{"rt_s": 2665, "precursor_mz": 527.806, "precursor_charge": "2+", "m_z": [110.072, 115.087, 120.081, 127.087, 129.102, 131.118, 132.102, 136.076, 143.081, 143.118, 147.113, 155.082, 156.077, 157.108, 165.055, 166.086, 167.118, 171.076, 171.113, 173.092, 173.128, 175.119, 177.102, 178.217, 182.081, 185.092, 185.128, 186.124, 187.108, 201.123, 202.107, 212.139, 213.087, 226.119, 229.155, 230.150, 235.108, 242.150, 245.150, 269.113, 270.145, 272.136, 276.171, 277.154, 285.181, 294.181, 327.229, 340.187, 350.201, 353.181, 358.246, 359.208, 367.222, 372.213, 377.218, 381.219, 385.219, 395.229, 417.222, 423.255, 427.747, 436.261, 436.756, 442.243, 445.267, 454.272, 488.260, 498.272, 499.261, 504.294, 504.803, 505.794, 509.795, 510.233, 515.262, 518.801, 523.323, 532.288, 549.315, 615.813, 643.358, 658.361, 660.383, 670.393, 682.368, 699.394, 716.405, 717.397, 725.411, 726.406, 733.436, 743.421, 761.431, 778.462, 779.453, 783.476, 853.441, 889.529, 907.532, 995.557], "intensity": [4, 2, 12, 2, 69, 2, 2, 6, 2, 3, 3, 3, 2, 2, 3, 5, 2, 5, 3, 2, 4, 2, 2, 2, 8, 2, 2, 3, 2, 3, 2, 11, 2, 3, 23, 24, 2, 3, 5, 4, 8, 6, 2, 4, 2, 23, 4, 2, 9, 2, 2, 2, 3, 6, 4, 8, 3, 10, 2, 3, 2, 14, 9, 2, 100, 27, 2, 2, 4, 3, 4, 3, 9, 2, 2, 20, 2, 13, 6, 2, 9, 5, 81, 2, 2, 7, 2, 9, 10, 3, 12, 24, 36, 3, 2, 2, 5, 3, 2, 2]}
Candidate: RDIFKTKF
Confidence: 99%
Elemental formula: C50H79N13O12
Calculated monoisotopic mass: 1053.5971 Da
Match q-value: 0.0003
From protein: Hexokinase-3 (HK3, P52790)
Location: 785-792
Protein's organism: Homo sapiens
Residues whose order the peaks leave open: R1-D2
Peak labels: 120.081 = imm(F); 166.086 = y1; 212.139 = KT-H2O internal; 230.150 = KT internal; 272.136 = b2; 276.171 = y2-H2O; 277.154 = y2-NH3; 294.181 = y2; 358.246 = KTK internal; 372.213 = b6-H2O++; 377.218 = y3-H2O; 381.219 = b6++; 385.219 = b3; 395.229 = y3; 436.261 = b7-H2O++; 436.756 = b7-NH3++; 445.267 = b7++; 504.294 = a4; 515.262 = b4-NH3; 518.801 = precursor-H2O++; 523.323 = y4; 532.288 = b4; 643.358 = b5-NH3; 660.383 = b5; 670.393 = y5; 733.436 = a6; 743.421 = b6-H2O; 761.431 = b6; 783.476 = y6; 889.529 = b7

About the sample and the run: The sample was sourced from Homo sapiens. Sample conditions: extract: HLA-I bound peptides (immunoprecipitation). No protease was used to prepare these peptides. Instrument: Orbitrap Fusion Lumos, HCD.